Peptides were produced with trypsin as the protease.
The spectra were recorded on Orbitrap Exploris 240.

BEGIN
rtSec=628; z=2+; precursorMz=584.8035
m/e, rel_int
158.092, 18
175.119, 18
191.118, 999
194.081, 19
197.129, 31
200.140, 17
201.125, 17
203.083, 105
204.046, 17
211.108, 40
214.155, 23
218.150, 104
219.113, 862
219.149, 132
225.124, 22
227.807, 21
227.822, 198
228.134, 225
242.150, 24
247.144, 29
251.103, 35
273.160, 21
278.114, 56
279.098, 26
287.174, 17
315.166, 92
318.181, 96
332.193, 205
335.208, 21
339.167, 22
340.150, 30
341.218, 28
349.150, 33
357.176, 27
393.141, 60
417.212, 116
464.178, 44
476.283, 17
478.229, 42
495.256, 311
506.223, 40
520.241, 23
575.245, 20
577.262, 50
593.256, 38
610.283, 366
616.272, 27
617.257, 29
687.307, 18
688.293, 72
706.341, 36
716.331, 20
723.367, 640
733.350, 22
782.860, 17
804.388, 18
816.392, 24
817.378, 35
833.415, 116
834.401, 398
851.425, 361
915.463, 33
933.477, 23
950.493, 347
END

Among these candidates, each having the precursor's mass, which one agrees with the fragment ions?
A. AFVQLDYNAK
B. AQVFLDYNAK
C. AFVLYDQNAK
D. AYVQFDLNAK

A
Matched b and y fragment ions: 9 for A, 5 for B, 6 for C and 2 for D.

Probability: 99%
Labelled peaks: 191.12 = a2; 219.11 = b2; 723.37 = y6; 834.40 = y7-NH3; 610.28 = y5; 851.43 = y7; 950.49 = y8; 495.26 = y4; 228.13 = internal VQ; 332.19 = y3; 219.15 = internal FV-CO; 417.21 = y7-H2O++; 833.42 = y7-H2O; 218.15 = y2; 318.18 = b3; 315.17 = y3-NH3; 393.14 = internal DYN; 278.11 = internal YN; 464.18 = internal DYNA; 478.23 = y4-NH3; 506.22 = internal LDYN; 593.26 = y5-NH3; 706.34 = y6-NH3; 251.10 = internal DY-CO; 349.15 = internal YNA; 247.14 = internal FV; 341.22 = internal VQL; 357.18 = internal QLD; 279.10 = internal DY; 242.15 = internal QL; 520.24 = internal QLDY; 214.16 = internal QL-CO; 201.13 = y2-NH3; 200.14 = y2-H2O